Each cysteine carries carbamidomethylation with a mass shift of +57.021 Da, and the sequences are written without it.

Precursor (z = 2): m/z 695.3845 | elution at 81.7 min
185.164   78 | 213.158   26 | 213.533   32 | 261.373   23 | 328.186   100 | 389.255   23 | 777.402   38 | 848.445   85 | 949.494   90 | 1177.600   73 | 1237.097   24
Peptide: VLDLTASSVDLTR (confidence 0.99)
Molecular formula: C59H104N16O22
Precursor error: +2.4 ppm
Intensity explained: 87%
Identified fragments: y3 +LTR at 389.255, y7 at 777.402, y8 +A at 848.445, y9 +T at 949.494, y11 +DL at 1177.600, b2 +VL at 213.158, b3 +D at 328.186, a2 at 185.164

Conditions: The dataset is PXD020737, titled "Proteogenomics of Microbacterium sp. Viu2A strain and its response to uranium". The sample was taken from Microbacterium sp. Enzymatic digestion was performed using trypsin. Data were collected on Q Exactive HF.